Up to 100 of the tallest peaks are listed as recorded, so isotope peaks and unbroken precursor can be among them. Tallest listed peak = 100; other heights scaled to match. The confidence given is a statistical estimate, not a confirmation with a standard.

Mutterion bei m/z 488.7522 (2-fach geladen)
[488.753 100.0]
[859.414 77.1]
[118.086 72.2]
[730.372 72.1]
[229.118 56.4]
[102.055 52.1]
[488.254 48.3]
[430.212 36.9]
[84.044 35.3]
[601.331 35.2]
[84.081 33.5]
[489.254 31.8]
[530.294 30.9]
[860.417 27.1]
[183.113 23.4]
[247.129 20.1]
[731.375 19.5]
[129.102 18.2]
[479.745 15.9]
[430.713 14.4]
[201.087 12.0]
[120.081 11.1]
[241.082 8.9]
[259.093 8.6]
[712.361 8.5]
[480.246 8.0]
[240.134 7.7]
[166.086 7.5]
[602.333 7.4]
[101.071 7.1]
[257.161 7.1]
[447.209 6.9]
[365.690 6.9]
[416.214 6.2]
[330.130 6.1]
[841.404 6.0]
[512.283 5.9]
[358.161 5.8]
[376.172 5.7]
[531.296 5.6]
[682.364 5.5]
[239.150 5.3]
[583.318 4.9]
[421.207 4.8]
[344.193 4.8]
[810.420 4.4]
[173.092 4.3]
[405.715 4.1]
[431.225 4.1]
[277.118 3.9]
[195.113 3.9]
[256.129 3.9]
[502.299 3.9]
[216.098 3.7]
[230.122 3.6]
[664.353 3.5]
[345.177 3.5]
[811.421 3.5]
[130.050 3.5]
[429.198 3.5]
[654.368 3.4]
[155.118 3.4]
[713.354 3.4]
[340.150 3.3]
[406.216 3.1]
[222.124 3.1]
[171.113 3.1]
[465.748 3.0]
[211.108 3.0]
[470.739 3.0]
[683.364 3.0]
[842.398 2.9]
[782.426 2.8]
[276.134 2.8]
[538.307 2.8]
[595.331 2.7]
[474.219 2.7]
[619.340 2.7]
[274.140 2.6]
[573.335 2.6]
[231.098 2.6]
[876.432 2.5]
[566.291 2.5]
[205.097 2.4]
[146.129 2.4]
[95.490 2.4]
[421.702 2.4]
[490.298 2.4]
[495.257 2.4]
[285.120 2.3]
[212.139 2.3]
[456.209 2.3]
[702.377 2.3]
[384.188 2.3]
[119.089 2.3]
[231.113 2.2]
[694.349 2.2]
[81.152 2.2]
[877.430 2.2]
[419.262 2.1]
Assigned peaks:
m/z 118.086: y1+ +V
m/z 247.129: y2+ +E
m/z 376.172: y3+ +E
m/z 447.209: y4+ +A
m/z 257.161: b2+ +KQ
m/z 344.193: b3+ +S
m/z 431.225: b4+ +S
m/z 530.294: b5+ +V
m/z 601.331: b6+ +A
m/z 730.372: b7+ +E
m/z 365.690: b7++
m/z 859.414: b8+ +E
m/z 430.212: b8++
m/z 229.118: y2-H2O+
m/z 358.161: y3-H2O+
m/z 429.198: y4-H2O+
m/z 239.150: b2-H2O+
m/z 240.134: b2-NH3+
m/z 512.283: b5-H2O+
m/z 583.318: b6-H2O+
m/z 712.361: b7-H2O+
m/z 841.404: b8-H2O+
m/z 421.207: b8-H2O++
m/z 421.702: b8-NH3++
m/z 502.299: a5+
m/z 573.335: a6+
m/z 702.377: a7+
m/z 479.745: precursor-H2O++
m/z 488.753: precursor++
m/z 171.113: int(VA)
m/z 173.092: int(AE-CO)
m/z 201.087: int(AE)
m/z 216.098: int(QS)
m/z 231.098: int(EE-CO)
m/z 241.082: int(EE-H2O)
m/z 256.129: int(SSV-H2O)
m/z 259.093: int(EE)
m/z 274.140: int(SSV)
m/z 330.130: int(AEE)
m/z 345.177: int(SSVA)
m/z 84.044: immonium E-H2O
m/z 84.081: immonium K-NH3
m/z 101.071: immonium Q
m/z 102.055: immonium E
m/z 119.089: y1+ iso1
m/z 230.122: y2-H2O+ iso1
m/z 430.713: b8++ iso1
m/z 480.246: precursor-H2O++ iso1
m/z 489.254: precursor++ iso1
m/z 531.296: b5+ iso1
m/z 602.333: b6+ iso1
m/z 731.375: b7+ iso1
m/z 860.417: b8+ iso1
ID: KQSSVAEEV [secure]
PTMs: none | Theoretical neutral mass: 975.4873 Da | Matched intensity: 80% | Cleavages seen: 7 of 8 | Source protein: SUN domain-containing protein 2 (SUN2, Q9UH99) | Residues the ladder does not order: K1-Q2
Probable second peptide in the scan: VPRGQGSQF, 2+, precursor 488.25. Ions: y1+ 166.086, b5+ 538.307, b6+ 595.331, b7+ 682.364, b8+ 810.420, y8+ 876.432

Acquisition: Sample origin: Homo sapiens. The analysis was done without digesting the sample with a protease. Instrument: Orbitrap Fusion, HCD.